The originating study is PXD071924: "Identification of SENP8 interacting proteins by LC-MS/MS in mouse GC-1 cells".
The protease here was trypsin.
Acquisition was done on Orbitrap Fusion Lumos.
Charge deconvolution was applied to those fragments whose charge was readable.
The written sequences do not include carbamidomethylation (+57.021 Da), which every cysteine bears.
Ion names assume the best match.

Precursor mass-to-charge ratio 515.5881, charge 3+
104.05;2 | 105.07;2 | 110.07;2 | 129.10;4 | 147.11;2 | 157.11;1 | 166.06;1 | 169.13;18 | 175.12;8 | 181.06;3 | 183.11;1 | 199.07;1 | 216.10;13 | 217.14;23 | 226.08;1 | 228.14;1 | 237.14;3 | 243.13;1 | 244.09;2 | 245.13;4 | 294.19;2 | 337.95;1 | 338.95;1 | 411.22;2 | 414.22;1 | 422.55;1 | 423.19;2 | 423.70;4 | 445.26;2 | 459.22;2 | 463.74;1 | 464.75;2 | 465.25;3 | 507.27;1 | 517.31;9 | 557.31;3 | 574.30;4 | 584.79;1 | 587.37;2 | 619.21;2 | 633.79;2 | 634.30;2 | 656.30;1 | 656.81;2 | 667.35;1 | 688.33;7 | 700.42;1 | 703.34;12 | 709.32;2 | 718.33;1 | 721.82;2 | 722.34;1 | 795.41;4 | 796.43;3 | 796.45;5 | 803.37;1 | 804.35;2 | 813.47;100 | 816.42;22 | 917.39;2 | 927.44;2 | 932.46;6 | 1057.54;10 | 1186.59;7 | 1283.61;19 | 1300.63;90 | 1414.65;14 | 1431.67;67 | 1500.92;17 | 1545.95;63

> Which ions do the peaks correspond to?
imm(M) 104.05; y1-18 157.11; y1 175.12; internal NE-28 216.10; a2 217.14; internal NE-18 226.08; internal NE 244.09; b2 245.13; y4^2 294.19; y7^2 464.75; y9-18^2 584.79; y4 587.37; y6-17 796.45; y6 813.47; y8 1057.54; y9 1186.59; y10-17 1283.61; y10 1300.63; y11-17 1414.65; y11 1431.67

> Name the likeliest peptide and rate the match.
IMNEEDPEKQRR, probability 99%

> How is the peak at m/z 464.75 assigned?
m/z 464.75 is due to y7^2, that is, the last 7 residues (DPEKQRR), charge 2+.

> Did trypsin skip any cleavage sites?
2 missed, following K9 and R11.

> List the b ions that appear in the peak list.
b2.

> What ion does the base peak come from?
The ion observed at m/z 813.47 is y6. It represents the last 6 residues (PEKQRR), charge 1+.